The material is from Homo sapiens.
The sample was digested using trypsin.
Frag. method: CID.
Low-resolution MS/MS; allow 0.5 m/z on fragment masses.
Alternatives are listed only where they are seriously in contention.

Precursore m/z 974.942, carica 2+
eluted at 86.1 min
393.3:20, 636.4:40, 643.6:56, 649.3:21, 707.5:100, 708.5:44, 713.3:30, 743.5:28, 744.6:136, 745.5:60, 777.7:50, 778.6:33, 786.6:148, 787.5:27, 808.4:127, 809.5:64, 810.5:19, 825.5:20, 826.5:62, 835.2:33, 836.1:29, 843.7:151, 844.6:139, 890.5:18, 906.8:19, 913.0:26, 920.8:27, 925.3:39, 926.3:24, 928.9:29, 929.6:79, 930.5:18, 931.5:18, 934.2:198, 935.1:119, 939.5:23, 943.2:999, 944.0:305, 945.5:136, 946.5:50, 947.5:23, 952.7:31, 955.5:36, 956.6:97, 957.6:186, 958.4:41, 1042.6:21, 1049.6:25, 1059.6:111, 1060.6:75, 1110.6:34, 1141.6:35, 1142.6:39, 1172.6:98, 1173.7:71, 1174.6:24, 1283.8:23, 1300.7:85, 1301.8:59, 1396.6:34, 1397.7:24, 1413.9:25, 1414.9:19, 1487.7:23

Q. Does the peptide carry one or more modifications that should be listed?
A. Yes; oxidation on M1.

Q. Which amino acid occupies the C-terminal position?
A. Arginine, symbol R.

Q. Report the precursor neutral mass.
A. Computed: 1947.869 Da. Method: (m/z − 1.00728) × 2.

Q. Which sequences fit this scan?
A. M[+15.9949]DDSALQLNHTANEFAR [firm]

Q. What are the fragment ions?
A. 393.3: y(3), 636.4: y(5), 649.3: b(6), 707.5: y(6), 708.5: y(6) isotope, 786.6: y(14) 2+, 808.4: y(7), 809.5: y(7) isotope, 890.5: b(8), 945.5: y(8), 946.5: y(8) isotope, 1042.6: y(9)-NH3, 1059.6: y(9), 1060.6: y(9) isotope, 1141.6: b(10), 1172.6: y(10), 1173.7: y(10) isotope, 1300.7: y(11), 1301.8: y(11) isotope, 1413.9: y(12), 1414.9: y(12) isotope

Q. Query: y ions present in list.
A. y3, y5, y6, y7, y8, y9, y10, y11, y12 and y14.

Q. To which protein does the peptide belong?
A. Sorting nexin-18 (SNX18, Q96RF0), residues 438 to 454.